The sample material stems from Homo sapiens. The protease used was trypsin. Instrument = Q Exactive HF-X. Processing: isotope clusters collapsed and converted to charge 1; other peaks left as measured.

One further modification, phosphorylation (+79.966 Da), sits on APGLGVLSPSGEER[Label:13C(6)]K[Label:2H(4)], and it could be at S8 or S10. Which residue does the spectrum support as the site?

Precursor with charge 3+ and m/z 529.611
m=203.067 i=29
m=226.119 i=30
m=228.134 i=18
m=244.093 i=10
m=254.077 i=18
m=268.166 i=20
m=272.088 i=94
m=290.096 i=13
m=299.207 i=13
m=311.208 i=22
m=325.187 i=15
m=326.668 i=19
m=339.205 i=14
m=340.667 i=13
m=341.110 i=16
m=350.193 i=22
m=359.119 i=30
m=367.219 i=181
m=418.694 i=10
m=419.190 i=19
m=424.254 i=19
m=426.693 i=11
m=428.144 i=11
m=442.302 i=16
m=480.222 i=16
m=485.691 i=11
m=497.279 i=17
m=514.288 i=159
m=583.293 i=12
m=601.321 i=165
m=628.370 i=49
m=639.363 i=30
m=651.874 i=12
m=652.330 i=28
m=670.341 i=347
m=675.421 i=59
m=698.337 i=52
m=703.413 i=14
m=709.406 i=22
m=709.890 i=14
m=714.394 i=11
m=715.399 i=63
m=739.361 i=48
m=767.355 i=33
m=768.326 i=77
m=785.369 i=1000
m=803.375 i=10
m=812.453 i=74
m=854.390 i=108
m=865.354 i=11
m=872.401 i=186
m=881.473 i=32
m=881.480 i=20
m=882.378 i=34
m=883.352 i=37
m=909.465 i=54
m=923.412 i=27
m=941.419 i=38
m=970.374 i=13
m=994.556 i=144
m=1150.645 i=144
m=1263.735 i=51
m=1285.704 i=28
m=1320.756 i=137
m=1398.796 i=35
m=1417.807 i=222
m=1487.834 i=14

Localized to S8: APGLGVLS[Phospho]PSGEER[Label:13C(6)]K[Label:2H(4)]. Compatible with y6 at 715.399 and y7 at 812.453: S8. Not compatible: S10.

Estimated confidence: firm, 99%
Peak assignments:
226.119	b3
228.134	int GLG
268.166	int PGL
311.208	a4
325.187	int PGLG
339.205	b4
424.254	int PGLGV
442.302	y3
628.370	y5
709.406	y14-H3PO4 2+
715.399	y6
812.453	y7
881.473	y8-H3PO4
994.556	y9-H3PO4
1150.645	y11-H3PO4
1263.735	y12-H3PO4
1320.756	y13-H3PO4
1417.807	y14-H3PO4